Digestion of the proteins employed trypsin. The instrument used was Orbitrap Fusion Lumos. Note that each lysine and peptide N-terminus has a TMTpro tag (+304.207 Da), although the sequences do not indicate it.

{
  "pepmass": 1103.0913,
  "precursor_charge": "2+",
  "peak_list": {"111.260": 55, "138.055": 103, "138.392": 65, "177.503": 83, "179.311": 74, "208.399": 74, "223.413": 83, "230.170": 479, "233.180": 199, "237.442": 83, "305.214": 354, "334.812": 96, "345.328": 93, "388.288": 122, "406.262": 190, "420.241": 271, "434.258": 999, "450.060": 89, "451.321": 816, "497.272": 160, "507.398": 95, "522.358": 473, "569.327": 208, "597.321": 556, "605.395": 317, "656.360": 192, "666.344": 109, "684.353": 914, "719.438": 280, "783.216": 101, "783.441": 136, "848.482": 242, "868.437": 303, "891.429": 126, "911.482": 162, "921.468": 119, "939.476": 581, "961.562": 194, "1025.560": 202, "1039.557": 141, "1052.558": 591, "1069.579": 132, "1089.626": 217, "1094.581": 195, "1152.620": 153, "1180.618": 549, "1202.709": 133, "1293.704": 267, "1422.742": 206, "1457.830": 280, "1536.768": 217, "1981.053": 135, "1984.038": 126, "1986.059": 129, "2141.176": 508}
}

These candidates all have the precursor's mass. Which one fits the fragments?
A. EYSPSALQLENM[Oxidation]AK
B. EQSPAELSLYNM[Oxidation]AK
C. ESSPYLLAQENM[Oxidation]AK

Which one? A, EYSPSALQLENM[Oxidation]AK.

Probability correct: 99%
Fragment ions: 434.258 b1, 684.353 b3, 451.321 y1, 1052.558 b7, 939.476 b6, 597.321 b2, 1180.618 b8, 522.358 y2, 305.214 cleaved tag, 605.395 y3-CH4SO, 868.437 b5, 719.438 y4-CH4SO, 1457.830 y11-CH4SO, 1293.704 b9, 848.482 y5-CH4SO, 1089.626 y7-CH4SO, 569.327 a2, 1422.742 b10, 1025.560 y6, 1094.581 precursor-NH3++, 961.562 y6-CH4SO, 656.360 a3, 406.262 a1, 911.482 a6, 497.272 internal PSALQ, 1152.620 a8, 783.441 y4, 1202.709 y8-CH4SO, 921.468 b6-H2O, 666.344 b3-H2O